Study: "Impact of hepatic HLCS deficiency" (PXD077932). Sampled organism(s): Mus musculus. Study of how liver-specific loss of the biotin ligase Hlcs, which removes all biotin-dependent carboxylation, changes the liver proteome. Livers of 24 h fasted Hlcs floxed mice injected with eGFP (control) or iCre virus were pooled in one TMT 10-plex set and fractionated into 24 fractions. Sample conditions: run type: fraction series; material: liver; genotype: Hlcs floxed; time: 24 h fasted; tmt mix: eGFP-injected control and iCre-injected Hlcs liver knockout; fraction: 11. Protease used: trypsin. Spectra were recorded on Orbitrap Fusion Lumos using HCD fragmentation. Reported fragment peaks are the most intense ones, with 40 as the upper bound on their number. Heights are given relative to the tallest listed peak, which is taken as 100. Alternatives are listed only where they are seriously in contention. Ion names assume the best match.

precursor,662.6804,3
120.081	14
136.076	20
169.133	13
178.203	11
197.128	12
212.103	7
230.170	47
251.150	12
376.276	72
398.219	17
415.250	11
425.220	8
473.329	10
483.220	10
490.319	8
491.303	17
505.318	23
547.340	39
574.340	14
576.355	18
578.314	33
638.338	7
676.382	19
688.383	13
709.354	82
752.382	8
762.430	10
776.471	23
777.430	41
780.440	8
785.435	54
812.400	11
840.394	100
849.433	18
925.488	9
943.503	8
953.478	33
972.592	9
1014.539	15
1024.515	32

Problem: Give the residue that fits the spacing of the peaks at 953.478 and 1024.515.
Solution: The spacing of 71.037 matches alanine (A), whose residue mass is 71.037.

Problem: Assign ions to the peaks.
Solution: y1 376.28, y2 491.30, y3 638.34, y4 752.38, y5 849.43, y5²⁺ 425.22, b2 415.25, b3 578.31, b4 709.35, b5 840.39, b6 953.48, b7 1024.52, y3-CH4SO 574.34, y4-CH4SO 688.38, y5-CH4SO 785.44, a5 812.40, a6 925.49, internal PN 212.10, Y immonium 136.08, intact tag 230.17

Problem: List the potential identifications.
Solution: [TMT6plex]-NAYMMIALPNM[Oxidation]DK[TMT6plex]
Match confidence: 99%